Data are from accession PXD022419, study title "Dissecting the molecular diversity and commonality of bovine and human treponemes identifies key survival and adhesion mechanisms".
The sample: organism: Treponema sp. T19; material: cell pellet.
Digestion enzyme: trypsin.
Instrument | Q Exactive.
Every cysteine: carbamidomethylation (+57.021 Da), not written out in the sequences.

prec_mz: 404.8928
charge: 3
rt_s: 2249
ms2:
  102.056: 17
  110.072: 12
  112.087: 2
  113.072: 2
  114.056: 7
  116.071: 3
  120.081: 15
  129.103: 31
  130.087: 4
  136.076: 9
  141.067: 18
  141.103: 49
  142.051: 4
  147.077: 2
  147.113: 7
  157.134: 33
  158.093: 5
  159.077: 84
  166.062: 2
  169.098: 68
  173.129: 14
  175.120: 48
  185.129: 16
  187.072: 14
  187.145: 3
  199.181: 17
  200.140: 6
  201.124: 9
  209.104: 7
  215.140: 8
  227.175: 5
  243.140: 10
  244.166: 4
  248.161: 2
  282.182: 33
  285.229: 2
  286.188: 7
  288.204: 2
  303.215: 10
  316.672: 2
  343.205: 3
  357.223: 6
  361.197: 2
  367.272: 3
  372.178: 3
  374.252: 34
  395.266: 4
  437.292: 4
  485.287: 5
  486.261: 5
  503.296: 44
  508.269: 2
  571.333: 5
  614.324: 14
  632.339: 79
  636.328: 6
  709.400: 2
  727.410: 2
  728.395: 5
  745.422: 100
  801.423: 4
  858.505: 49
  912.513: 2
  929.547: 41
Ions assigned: 175.120 [y1 +R], 303.215 [y2 +K], 374.252 [y3 +A], 503.296 [y4 +E], 632.339 [y5 +E], 316.672 [y5^2+], 745.422 [y6 +L], 858.505 [y7 +L], 929.547 [y8 +A], 187.072 [b2 +DA], 158.093 [y1-NH3], 286.188 [y2-NH3], 357.223 [y3-NH3], 485.287 [y4-H2O], 614.324 [y5-H2O], 727.410 [y6-H2O], 728.395 [y6-NH3], 912.513 [y8-NH3], 159.077 [a2], 141.103 [int AP-CO], 157.134 [int AL-CO], 169.098 [int AP], 185.129 [int AL], 199.181 [int LL-CO], 200.140 [int AK], 227.175 [int LL], 282.182 [int PAL], 372.178 [int LEE], 395.266 [int PALL], 102.056 [E immonium], 112.087 [R-NH3 immonium]
Putative IDs: {"DAPALLEEAKR": "99%"}
Modified residues: none
Formula: C52H89N15O18
Theoretical neutral mass: 1211.6510 Da
Bond coverage: 9 of 10
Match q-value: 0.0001
Protein: Guanylate cyclase domain-containing protein (HMPREF9195_01844, A0AA87TEE1)
Precursor neutral mass: 1211.657 Da
Order taken from the database: D1-A2